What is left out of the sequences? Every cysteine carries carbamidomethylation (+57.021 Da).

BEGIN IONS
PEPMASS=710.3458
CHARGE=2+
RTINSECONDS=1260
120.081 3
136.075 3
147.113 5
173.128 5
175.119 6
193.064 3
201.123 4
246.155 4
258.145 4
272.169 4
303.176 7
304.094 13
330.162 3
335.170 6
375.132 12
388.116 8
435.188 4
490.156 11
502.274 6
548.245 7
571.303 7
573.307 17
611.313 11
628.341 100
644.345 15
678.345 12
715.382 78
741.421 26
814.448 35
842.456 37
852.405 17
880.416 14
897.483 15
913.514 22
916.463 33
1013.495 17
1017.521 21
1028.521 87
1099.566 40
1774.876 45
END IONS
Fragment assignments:
| m/z | ion |
|---|---|
| 175.119 | y1 |
| 246.155 | y2 |
| 502.274 | y5 |
| 573.307 | y6 |
| 644.345 | y7 |
| 715.382 | y8 |
| 814.448 | y9 |
| 201.123 | b2 |
| 330.162 | b3 |
| 897.483 | y10-CH4SO |
| 173.128 | a2 |
| 678.345 | p-CH4SO^2 |
Leading candidate: SIEEM(+15.99)VAAANAAAR
Reliability: 0.99
Elemental formula: C57H98N18O22S
Precursor mass error: -3.8 ppm
Share of listed intensity explained: 26%
Neutral mass: 1418.677 Da
Order not shown by the fragments: S1-I2, E4-M5, N10-A12

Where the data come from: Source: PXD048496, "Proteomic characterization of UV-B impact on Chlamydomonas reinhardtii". Source organism: Chlamydomonas reinhardtii. The sample: material: cells, membrane-enriched pellet; treatment: control (UV-B blocked); time: 16 h; medium: High Salt Medium. Digestion protease: trypsin. Tandem mass spectra were obtained on Q Exactive HF.